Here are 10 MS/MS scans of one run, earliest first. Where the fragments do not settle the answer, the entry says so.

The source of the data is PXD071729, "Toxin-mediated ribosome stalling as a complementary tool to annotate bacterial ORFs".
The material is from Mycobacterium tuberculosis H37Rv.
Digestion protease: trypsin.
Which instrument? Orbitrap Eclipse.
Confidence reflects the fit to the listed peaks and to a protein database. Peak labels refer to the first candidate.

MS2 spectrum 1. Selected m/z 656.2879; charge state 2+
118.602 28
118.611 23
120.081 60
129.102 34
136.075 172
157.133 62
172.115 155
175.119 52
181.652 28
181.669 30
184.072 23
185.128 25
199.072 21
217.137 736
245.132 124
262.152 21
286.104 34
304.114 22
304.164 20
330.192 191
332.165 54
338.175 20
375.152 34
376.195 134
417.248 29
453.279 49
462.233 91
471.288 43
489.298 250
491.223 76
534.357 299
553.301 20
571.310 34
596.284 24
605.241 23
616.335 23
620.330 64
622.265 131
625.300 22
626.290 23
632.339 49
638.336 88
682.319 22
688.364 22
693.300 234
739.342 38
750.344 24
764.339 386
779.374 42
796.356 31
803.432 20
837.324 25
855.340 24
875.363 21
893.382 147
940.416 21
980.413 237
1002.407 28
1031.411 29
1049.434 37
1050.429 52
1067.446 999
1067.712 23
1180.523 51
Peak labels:
175.12 → y1
217.14 → a2
245.13 → b2
262.15 → y2
286.10 → SSE-H2O internal
304.11 → SSE internal
332.17 → b3
375.15 → SSEA internal
376.20 → y3
491.22 → y4
605.24 → y5-NH3
622.27 → y5
693.30 → y6
764.34 → y7
875.36 → y8-H2O
893.38 → y8
980.41 → y9
1049.43 → y10-H2O
1050.43 → b10
1067.45 → y10
1180.52 → y11
Leading candidate: MISSEAAMDNSR
ID confidence: 99%
Bonds covered: 11 of 11

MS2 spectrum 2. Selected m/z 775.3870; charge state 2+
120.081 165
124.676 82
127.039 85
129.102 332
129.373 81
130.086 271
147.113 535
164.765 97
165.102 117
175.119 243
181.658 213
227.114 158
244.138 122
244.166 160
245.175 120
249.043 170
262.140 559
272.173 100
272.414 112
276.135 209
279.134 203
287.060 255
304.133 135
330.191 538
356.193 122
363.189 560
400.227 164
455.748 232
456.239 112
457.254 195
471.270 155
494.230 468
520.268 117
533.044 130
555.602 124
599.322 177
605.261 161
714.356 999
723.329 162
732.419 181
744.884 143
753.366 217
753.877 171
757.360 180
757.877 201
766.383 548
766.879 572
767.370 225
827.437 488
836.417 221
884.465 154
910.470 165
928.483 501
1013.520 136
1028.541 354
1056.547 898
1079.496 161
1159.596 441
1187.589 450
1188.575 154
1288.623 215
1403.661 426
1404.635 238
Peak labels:
129.10 → y1-H2O
130.09 → y1-NH3
147.11 → y1
227.11 → b2-NH3
244.14 → b2
262.14 → y2
356.19 → VQGA internal
363.19 → y3
455.75 → b9-H2O++
456.24 → b9-NH3++
471.27 → b4
494.23 → y4
520.27 → b10-NH3++
599.32 → b6
605.26 → y5-NH3
714.36 → b7
723.33 → y6
766.38 → parent-H2O++
766.88 → parent-NH3++
827.44 → b8
836.42 → y7
910.47 → b9-H2O
928.48 → b9
1056.55 → b10
1079.50 → y10
1159.60 → a11
1187.59 → b11
1288.62 → b12
1403.66 → b13
Leading candidate: SRVQGADLTQMTDK
ID confidence: 99%
Bonds covered: 10 of 13

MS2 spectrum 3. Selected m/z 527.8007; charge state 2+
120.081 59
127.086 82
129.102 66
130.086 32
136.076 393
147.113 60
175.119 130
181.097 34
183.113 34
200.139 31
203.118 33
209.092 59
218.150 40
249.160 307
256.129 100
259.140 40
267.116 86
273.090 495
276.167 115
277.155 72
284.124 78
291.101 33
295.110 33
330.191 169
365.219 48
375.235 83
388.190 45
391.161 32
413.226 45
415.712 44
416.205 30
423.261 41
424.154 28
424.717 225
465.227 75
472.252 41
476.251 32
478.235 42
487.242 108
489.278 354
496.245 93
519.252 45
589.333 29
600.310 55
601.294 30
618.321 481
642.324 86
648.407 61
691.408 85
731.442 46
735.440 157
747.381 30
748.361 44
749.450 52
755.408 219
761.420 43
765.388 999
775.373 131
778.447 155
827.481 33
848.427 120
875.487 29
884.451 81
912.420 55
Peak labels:
120.08 → imm F
129.10 → y1-H2O
130.09 → y1-NH3
136.08 → imm Y
147.11 → y1
249.16 → a2
259.14 → b2-H2O
277.16 → b2
691.41 → y7
761.42 → y8-NH3
778.45 → y8
Leading candidate: LYSFAGVGIK
ID confidence: 90%
Bonds covered: 3 of 9

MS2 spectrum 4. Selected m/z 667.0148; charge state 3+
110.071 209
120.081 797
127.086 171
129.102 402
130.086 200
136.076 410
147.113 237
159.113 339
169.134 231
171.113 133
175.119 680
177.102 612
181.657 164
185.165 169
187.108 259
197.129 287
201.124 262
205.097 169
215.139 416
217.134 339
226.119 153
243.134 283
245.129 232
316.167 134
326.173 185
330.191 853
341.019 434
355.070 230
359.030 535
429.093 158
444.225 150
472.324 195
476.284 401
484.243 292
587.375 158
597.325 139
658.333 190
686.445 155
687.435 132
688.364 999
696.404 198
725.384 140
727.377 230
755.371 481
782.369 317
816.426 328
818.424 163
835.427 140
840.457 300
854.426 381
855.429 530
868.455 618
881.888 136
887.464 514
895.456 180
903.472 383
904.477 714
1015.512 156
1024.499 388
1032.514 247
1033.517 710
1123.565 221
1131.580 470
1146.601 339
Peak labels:
120.08 → imm F
175.12 → y1
316.17 → PFA internal
326.17 → EPV internal
444.23 → PFAQ internal
476.28 → y4
688.36 → y6
727.38 → a7
755.37 → b7
816.43 → y7
840.46 → a8
868.46 → b8
887.46 → y8
1131.58 → y10
Leading candidate: GDTREPVIPFAQPDSLTR
ID confidence: 90%
Bonds covered: 7 of 17
Probably mixed in: ELTTEIDNNIEQISSYK (3+), giving y1 147.11, b2 243.13, y4 484.24, y5 597.33, y6 725.38, y7 854.43

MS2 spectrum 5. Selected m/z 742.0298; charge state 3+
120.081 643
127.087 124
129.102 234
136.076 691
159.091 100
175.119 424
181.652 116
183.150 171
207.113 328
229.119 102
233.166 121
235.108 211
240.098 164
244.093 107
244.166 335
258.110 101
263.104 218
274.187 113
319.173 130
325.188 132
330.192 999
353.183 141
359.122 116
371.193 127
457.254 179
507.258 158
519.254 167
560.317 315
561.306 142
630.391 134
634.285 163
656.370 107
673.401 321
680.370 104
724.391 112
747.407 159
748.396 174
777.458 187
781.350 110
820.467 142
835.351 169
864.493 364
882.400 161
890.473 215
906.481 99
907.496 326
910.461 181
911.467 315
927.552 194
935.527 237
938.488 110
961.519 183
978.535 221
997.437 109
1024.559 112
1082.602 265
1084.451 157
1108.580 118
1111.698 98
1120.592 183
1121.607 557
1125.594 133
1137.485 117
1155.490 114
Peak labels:
120.08 → imm F
175.12 → y1
240.10 → AEG-H2O internal
244.17 → a3
258.11 → AEG internal
319.17 → y3
519.25 → y5
634.29 → y6
781.35 → y7
882.40 → y8
910.46 → y19-H2O++
938.49 → b11-H2O
997.44 → y9
1084.45 → y10
1137.49 → y11-H2O
1155.49 → y11
Leading candidate: TGLDGIGGVSVLASDTFDAEGSR
ID confidence: 90%
Bonds covered: 9 of 22

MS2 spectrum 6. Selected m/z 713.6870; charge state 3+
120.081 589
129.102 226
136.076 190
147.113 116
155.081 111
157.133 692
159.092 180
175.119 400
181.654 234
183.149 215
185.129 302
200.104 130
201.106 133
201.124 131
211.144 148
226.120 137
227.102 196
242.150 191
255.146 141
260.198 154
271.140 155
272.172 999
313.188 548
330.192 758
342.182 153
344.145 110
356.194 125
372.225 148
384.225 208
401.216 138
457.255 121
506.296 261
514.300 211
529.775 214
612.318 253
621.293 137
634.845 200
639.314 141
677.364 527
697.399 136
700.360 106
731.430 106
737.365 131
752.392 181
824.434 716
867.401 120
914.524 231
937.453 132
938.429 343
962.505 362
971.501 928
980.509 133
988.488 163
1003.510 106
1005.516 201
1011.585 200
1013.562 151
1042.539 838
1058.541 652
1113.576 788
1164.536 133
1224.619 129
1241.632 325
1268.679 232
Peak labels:
129.10 → a2
147.11 → y1
159.09 → imm W
260.20 → y2
529.78 → y9++
634.85 → y11++
700.36 → y12++
731.43 → y6
1058.54 → y9
1268.68 → y11
Leading candidate: VGENGWPMPLPDDLKDDLK
ID confidence: 90%
Bonds covered: 6 of 18

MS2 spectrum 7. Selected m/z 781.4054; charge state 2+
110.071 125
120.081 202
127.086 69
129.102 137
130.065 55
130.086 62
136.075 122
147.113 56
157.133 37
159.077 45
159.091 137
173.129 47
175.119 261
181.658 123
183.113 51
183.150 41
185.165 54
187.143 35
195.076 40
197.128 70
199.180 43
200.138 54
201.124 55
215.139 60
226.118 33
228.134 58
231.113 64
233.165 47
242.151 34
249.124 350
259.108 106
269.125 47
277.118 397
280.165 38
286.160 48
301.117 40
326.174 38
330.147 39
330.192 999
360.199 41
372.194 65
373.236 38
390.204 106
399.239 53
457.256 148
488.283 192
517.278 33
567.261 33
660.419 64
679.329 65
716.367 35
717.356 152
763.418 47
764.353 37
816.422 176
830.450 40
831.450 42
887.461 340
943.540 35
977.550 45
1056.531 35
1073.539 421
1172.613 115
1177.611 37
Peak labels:
120.08 → imm F
159.09 → imm W
175.12 → y1
249.12 → a2
259.11 → b2-H2O
277.12 → b2
301.12 → NDA internal
372.19 → b3-H2O
390.20 → b3
399.24 → y3-H2O
488.28 → y4
717.36 → y6
816.42 → y7
887.46 → y8
1073.54 → y9
1172.61 → y10
Leading candidate: EFLVWAVNDAIER
ID confidence: 99%
Bonds covered: 8 of 12

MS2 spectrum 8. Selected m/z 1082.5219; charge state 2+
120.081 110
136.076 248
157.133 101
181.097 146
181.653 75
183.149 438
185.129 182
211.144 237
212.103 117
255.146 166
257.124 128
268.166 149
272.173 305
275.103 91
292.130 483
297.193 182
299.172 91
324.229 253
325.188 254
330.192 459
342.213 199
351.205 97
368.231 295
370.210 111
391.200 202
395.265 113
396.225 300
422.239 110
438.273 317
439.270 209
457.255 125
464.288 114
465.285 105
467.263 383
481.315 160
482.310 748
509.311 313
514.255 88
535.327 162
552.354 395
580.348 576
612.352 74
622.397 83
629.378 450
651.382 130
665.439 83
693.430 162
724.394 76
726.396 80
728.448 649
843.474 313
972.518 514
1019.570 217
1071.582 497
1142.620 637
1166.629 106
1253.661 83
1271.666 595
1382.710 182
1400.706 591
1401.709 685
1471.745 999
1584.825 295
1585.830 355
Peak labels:
120.08 → imm F
136.08 → imm Y
275.10 → b2-NH3
292.13 → b2
391.20 → b3
1019.57 → y9
1166.63 → y10
1382.71 → y12
Leading candidate: YQVMMESEFPSELSVLFK
ID confidence: 90%
Bonds covered: 5 of 17
Probably mixed in: IAAGGPILAEEAVEDVFPLPR (2+), giving b2 185.13, b8 693.43, y9 1071.58, y10 1142.62, y12 1400.71, y14 1584.83

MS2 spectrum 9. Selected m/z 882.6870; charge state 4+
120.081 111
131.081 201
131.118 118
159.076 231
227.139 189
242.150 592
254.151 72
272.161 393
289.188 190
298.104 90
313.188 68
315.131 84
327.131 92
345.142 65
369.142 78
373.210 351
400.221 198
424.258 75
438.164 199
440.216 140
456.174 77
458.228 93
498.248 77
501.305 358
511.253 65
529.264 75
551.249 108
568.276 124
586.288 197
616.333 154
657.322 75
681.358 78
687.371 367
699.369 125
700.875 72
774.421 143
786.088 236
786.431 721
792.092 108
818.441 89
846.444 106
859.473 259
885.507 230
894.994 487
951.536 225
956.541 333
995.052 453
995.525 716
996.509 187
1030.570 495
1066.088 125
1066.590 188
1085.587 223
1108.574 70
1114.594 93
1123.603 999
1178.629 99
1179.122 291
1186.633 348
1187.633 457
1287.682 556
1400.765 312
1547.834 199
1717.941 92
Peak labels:
498.25 → y9++
1108.57 → y10
Leading candidate: YLLC(+57.02)SDGLSDPVSDETILEALQIPEVAESAHR
ID confidence: 60%

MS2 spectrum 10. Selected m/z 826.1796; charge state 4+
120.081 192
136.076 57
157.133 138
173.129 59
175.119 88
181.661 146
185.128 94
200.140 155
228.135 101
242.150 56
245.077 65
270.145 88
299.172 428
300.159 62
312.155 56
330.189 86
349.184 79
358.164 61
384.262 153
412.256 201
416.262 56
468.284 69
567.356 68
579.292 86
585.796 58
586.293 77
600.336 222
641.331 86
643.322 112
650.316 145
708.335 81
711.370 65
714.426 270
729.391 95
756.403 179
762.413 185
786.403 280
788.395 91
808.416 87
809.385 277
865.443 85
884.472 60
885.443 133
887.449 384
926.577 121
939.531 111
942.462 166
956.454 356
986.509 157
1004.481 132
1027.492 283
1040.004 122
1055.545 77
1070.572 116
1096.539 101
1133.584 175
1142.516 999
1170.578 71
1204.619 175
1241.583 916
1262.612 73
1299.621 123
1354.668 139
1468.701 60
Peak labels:
120.08 → imm F
200.14 → y2-H2O
242.15 → AGI internal
270.15 → PTA internal
300.16 → GIE internal
312.16 → PVD internal
358.16 → LDE internal
585.80 → b12++
586.29 → b6
600.34 → y6
643.32 → b7
650.32 → b13++
711.37 → y7-H2O
729.39 → y7
756.40 → b8
786.40 → y8
885.44 → b9
887.45 → y9
942.46 → b10
986.51 → y10
1055.55 → b11
1133.58 → y11
1170.58 → b12
1204.62 → y12
1299.62 → b13
Leading candidate: RAASEAGIEGLDELFVGPTAIAFVTGEPVDAAK
ID confidence: 90%
Bonds covered: 15 of 32
Probably mixed in: ALNIVDAFTEMVSSR (2+), giving y1 175.12, b2 185.13, b3 299.17, y3 349.18, b4 412.26, y5 579.29, y6 708.34, y7 809.39, y8 956.45, y9 1027.49, y10 1142.52, y11 1241.58, y12 1354.67